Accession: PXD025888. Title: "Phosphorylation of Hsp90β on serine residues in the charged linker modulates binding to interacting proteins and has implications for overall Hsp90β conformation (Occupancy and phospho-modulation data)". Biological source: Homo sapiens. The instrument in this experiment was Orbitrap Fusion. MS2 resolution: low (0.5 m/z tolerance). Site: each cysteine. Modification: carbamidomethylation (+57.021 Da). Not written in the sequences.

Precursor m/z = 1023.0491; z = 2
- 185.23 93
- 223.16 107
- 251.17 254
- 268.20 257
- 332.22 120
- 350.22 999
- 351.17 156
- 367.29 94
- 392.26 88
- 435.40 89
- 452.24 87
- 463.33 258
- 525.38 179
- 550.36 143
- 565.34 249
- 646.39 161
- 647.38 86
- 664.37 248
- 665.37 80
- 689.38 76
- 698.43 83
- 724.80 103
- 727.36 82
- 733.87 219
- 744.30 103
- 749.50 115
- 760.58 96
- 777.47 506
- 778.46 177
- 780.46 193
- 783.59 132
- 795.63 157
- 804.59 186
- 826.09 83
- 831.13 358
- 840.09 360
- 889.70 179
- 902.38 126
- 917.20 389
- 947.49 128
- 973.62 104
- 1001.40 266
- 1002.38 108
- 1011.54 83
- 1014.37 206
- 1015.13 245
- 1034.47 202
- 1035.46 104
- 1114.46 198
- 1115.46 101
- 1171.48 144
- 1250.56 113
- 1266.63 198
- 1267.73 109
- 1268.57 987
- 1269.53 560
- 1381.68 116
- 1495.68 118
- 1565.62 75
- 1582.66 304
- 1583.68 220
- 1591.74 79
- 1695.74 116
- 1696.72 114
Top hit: VIHLSNLPHSGYSDSAVLK[Label:13C(6)15N(2)]
Certainty: near certain, 99%
Other contenders: none close
Modified residues: a heavy SILAC label on K19; Calculated mass: 2044.0833 Da; Mass error: +0.2 ppm; Intensity explained: 71%
Identified fragments:
185.23	a2
251.17	y2-NH3
268.20	y2
332.22	b3-H2O
350.22	b3
351.17	b3 M+1
367.29	y3
435.40	a4
463.33	b4
525.38	y5
550.36	b5
646.39	b6-H2O
664.37	b6
665.37	b6 M+1
727.36	y7
749.50	a7
777.47	b7
778.46	b7 M+1
804.59	b15^2+
831.13	b16-H2O^2+
840.09	b16^2+
917.20	y17^2+
947.49	y9
973.62	y18^2+
1011.54	b9
1014.37	precursor-H2O^2+
1034.47	y10
1035.46	y10 M+1
1171.48	y11
1268.57	y12
1269.53	y12 M+1
1381.68	y13
1495.68	y14
1565.62	y15-NH3
1582.66	y15
1583.68	y15 M+1
1695.74	y16
1696.72	y16 M+1